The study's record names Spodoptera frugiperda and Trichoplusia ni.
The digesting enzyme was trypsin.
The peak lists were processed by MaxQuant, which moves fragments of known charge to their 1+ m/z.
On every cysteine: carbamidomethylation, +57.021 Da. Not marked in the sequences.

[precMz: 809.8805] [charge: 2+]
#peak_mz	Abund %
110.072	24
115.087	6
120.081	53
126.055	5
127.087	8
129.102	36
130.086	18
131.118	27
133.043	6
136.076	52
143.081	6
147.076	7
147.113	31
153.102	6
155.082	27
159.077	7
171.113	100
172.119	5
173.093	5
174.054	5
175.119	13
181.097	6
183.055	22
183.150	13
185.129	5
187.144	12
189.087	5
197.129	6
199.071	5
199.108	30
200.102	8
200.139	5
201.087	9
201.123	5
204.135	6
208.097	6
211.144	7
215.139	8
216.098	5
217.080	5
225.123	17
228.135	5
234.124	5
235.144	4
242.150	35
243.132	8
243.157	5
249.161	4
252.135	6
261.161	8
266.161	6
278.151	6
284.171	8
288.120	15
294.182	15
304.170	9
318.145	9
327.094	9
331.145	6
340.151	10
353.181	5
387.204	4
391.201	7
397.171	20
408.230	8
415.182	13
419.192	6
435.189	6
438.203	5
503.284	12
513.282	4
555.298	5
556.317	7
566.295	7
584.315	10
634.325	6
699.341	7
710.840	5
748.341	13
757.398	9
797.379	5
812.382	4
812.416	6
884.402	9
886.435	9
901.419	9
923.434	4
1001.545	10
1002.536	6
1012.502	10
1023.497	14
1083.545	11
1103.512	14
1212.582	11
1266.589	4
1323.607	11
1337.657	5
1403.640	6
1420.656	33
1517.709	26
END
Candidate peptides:
#1 TPPGYTTW[Dioxidation]QFNFK (very likely, 85%)
#2 something unlisted (long shot, 15%)
Mods: dioxidation on W8
Theoretical neutral mass: 1617.7464 Da
Bonds covered: 10 of 12
Measured neutral mass: 1617.746 Da
Annotation: imm. F (120.081), y(1)-H2O (129.102), y(1)-NH3 (130.086), imm. Y (136.076), y(1) (147.113), a(2) (171.113), a(2) isotope (172.119), b(2)-H2O (181.097), b(2) (199.108), internal PPG (252.135), b(3)-H2O (278.151), y(2) (294.182), internal PGY (318.145), b(4) (353.181), y(3)-NH3 (391.201), y(3) (408.230), internal PGYT (419.192), y(4) (555.298), y(11) 2+ (710.840), y(6)-NH3 (884.402), y(6) (901.419), y(8) (1103.512), y(9) (1266.589), y(10) (1323.607), y(11)-NH3 (1403.640), y(11) (1420.656), y(12) (1517.709)